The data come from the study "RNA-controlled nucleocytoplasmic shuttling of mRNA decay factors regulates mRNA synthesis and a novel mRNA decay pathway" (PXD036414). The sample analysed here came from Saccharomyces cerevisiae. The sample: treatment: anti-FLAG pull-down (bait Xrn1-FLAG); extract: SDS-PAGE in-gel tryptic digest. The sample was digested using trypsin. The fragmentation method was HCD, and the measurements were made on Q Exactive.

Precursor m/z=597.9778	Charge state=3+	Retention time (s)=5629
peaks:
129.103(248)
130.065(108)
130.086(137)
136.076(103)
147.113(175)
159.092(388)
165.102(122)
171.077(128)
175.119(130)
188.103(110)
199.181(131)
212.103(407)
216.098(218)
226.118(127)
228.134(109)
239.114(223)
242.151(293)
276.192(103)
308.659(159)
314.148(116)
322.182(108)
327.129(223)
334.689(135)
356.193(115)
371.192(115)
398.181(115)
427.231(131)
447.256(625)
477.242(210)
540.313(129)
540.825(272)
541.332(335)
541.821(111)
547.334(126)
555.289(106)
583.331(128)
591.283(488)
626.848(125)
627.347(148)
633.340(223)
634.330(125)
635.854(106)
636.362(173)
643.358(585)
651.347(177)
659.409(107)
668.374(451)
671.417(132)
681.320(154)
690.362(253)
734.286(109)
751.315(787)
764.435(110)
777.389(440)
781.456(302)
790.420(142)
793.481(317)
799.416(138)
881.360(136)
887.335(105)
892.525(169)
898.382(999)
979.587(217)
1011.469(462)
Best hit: LQINQAIIFC(cam)NSTNR
Confidence: very strong, 98%
Modifications: carbamidomethylation on C10 | Calculated monoisotopic mass: 1790.9098 Da | Matched intensity: 35% | Backbone bonds with an ion: 8 of 14 | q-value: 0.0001 | From protein: ATP-dependent RNA helicase DHH1 (DHH1, P39517) | Residues: 281-295 | Protein's organism: Saccharomyces cerevisiae | Neutral mass: 1790.912 Da
Ions assigned: 898.382 is y7+, 751.315 is y6+, 591.283 is y5+, 1011.469 is y8+, 668.374 is b6+, 781.456 is b7+, 242.151 is b2+, 477.242 is y4+, 651.347 is b6-NH3+, 881.360 is y7-NH3+, 427.231 is internal INQA, 175.119 is y1+, 314.148 is internal NQA, 356.193 is internal QIN, 764.435 is b7-NH3+, 734.286 is y6-NH3+